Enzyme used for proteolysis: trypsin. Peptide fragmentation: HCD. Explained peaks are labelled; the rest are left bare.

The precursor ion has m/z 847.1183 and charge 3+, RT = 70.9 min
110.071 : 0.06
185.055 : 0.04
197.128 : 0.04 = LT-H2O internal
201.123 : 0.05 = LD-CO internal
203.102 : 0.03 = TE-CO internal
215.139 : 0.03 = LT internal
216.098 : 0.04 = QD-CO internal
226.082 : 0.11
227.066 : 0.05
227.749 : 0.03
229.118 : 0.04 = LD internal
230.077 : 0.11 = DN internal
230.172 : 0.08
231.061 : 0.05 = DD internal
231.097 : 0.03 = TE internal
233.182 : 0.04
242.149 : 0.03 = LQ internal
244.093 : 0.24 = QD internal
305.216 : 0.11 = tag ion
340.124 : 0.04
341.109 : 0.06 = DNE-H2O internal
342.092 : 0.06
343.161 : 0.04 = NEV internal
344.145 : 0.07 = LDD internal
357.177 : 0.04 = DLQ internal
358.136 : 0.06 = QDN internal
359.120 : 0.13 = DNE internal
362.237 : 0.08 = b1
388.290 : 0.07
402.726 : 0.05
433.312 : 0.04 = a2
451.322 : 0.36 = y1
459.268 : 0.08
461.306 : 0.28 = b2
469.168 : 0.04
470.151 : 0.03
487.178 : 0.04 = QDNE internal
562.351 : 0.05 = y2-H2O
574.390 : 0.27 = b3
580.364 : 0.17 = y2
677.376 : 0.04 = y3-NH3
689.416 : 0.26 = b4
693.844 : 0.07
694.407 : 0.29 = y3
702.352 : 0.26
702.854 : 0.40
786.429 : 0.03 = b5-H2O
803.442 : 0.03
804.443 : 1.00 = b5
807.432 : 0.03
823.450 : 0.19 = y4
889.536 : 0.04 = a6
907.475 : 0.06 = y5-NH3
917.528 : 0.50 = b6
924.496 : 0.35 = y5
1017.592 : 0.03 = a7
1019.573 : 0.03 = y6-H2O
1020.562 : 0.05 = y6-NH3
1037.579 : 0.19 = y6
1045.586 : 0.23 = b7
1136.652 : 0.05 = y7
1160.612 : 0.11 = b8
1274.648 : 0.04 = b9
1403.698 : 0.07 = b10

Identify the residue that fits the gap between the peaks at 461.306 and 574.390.
Measured gap 113.084 versus residue mass 113.084: a match to leucine or isoleucine (L/I).

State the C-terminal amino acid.
Lysine, K.

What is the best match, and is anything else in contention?
#1 [TMTpro]-GVLDDLQDNEVLTENEK[TMTpro] (confidence 99%)

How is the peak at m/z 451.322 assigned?
Peak at m/z 451.322, assigned y1: the last residue (K), charge 1+.